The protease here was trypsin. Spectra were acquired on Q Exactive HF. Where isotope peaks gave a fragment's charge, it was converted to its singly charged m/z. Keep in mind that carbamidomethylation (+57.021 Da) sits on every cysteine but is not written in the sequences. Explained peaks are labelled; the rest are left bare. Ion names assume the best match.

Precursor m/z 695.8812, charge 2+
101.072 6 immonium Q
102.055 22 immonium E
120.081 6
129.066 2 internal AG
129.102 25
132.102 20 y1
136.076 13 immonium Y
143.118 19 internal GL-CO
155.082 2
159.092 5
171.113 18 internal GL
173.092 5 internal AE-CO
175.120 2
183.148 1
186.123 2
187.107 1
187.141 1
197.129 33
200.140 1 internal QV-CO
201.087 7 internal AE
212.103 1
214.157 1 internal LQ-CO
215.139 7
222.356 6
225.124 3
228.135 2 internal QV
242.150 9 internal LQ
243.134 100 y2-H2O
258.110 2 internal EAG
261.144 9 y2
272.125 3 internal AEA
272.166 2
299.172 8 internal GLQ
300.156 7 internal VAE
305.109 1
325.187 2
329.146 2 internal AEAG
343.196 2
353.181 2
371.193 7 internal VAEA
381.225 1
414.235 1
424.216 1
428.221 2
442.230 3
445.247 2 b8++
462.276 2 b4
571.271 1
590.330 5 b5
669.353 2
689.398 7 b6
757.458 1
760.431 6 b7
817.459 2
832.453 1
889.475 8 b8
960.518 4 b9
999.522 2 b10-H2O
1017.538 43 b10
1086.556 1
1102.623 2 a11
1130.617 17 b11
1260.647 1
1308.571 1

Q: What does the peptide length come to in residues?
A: 13 amino acid residues.

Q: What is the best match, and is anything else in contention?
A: KYGLQVAEAGLEL
Est. probability: 99%

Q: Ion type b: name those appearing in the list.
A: b4, b5, b6, b7, b8, b9, b10 and b11.

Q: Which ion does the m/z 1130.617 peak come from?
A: The signal at m/z 1130.617 is annotated b11: the first 11 residues (KYGLQVAEAGL), charge 1+.

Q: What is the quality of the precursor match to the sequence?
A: The theoretical value, m/z 695.8825, yields a relative error of -1.8 ppm.

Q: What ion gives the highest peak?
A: Peak m/z 243.134 -> y2-H2O: the last 2 residues (EL), charge 1+ after loss of water.